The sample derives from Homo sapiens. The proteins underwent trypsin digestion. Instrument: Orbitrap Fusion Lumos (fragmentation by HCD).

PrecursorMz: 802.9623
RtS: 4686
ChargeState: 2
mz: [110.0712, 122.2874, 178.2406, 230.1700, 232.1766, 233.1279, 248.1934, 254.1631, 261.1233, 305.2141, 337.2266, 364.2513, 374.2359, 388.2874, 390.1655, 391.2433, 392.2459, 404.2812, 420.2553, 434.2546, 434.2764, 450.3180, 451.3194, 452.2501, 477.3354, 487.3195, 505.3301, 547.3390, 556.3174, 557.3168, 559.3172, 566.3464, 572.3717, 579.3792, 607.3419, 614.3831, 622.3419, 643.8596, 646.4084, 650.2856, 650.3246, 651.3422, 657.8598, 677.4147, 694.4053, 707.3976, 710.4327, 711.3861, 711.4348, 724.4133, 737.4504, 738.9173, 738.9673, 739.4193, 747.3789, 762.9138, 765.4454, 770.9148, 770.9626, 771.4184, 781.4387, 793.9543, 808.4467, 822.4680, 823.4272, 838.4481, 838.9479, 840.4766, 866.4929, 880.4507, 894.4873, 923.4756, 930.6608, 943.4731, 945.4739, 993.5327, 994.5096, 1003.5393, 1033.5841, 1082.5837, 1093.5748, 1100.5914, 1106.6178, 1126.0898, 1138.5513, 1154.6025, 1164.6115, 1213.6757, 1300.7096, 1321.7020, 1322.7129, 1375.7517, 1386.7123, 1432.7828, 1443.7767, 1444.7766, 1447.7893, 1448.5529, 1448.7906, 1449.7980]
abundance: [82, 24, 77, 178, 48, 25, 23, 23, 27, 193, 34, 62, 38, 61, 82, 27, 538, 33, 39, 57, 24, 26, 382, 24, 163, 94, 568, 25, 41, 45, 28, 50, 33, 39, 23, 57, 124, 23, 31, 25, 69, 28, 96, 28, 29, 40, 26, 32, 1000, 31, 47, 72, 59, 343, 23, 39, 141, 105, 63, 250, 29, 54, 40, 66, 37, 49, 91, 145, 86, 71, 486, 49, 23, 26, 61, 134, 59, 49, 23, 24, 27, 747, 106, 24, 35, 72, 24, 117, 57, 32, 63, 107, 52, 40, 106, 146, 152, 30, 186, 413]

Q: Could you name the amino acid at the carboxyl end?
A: Lysine, written K.

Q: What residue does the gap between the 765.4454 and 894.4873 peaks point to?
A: The gap comes to 129.0419. The residue that fits is glutamate (E), residue mass 129.0426.

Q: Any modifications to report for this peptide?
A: Yes, the peptide carries a TMTpro tag on the N-terminus and a TMTpro tag on K8.

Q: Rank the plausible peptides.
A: [TMTpro]-SLPYEPYK[TMTpro] [high, 99%]

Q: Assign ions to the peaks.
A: internal PY-CO = 233.1279, internal PY = 261.1233, intact tag = 305.2141, a1 = 364.2513, internal PYE = 390.1655, b1 = 392.2459, y1 = 451.3194, a2 = 477.3354, b2-H2O = 487.3195, b2 = 505.3301, y7 2+ = 607.3419, y2 = 614.3831, internal PYEPY = 650.2856, y3-NH3 = 694.4053, y3 = 711.4348, a4 = 737.4504, b4 = 765.4454, parent-H2O 2+ = 793.9543, y4-H2O = 822.4680, y4 = 840.4766, a5 = 866.4929, b5 = 894.4873, y5 = 1003.5393, y6-H2O = 1082.5837, y6 = 1100.5914, b7 = 1154.6025, y7 = 1213.6757

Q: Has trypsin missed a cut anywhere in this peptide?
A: Zero.

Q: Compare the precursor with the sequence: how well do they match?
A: From the calculated m/z, 802.9626, an error of -0.4 ppm follows.

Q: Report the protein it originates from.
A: Macrophage immunometabolism regulator (MACIR, Q96GV9), residues 140 to 147.

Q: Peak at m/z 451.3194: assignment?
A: At m/z 451.3194: y1, corresponding to the last residue (K), charge 1+.